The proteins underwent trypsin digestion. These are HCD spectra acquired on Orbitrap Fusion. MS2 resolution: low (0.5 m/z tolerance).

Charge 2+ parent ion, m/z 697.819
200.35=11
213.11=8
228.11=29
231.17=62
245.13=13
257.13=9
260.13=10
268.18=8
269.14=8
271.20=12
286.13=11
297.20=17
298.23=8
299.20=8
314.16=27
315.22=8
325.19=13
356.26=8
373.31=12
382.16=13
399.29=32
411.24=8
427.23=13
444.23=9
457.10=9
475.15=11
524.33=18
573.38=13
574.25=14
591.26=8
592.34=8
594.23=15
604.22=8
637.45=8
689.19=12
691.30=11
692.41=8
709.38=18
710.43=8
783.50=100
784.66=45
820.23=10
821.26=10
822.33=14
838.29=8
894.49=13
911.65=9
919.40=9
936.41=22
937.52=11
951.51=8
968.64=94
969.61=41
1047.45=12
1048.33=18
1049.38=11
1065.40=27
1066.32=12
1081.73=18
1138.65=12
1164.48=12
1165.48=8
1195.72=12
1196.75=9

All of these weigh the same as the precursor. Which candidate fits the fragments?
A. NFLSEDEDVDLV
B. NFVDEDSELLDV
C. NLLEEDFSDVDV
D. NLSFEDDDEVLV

NLSFEDDDEVLV, labeled D. b and y ions that find a matching peak: 5 for A, 3 for B, 1 for C and 10 for D.

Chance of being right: 99%
Explained peaks: 231.17 is y2; 228.11 is b2; 591.26 is b5; 821.26 is b7; 936.41 is b8; 1065.40 is b9; 1164.48 is b10; 213.11 is y2-H2O; 297.20 is b3-H2O; 444.23 is b4-H2O; 919.40 is b8-NH3; 1047.45 is b9-H2O; 1048.33 is b9-NH3; 574.25 is b5-NH3 or y5; 937.52 is b8 13C; 1049.38 is b9-NH3 13C; 1066.32 is b9 13C; 1165.48 is b10 13C